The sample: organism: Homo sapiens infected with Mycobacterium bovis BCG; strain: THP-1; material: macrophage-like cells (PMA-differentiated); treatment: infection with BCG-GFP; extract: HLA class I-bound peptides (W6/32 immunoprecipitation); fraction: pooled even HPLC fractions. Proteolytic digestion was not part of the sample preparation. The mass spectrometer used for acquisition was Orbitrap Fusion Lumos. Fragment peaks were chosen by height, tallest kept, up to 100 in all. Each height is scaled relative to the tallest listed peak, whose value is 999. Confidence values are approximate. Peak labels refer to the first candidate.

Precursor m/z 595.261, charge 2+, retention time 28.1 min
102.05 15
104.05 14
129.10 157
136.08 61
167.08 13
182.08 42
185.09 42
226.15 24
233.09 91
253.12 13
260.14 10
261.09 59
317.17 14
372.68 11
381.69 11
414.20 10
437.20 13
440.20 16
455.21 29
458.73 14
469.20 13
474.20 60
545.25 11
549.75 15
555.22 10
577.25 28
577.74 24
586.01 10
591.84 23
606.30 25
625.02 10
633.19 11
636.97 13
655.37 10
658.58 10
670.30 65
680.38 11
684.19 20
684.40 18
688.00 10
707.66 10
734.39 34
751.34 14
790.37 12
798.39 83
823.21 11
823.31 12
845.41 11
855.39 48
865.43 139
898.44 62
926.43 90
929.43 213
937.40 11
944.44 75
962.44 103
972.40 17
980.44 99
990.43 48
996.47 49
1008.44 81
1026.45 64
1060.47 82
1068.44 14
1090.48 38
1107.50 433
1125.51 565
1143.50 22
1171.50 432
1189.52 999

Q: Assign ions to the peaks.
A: y1 at 182.08, y2 at 253.12, y5 at 670.30, y6 at 798.39, y7 at 929.43, y8 at 1060.47, b2 at 261.09, b6 at 790.37, b7 at 937.40, b7^2 at 469.20, b8 at 1008.44, y5-CH4SO at 606.30, y6-CH4SO at 734.39, y7-CH4SO at 865.43, y8-CH4SO at 996.47, b8-CH4SO at 944.44, b8-H2O at 990.43, a1 at 102.05, a2 at 233.09, a8 at 980.44, prec at 1189.52, imm. M at 104.05, imm. Y at 136.08

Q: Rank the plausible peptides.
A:
1. EMMKRNM[Oxidation]AY - very high, 99%

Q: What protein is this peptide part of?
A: Cartilage-associated protein (CRTAP, O75718, Homo sapiens), residues 179 to 187.

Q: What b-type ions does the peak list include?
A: b2, b6, b7 and b8.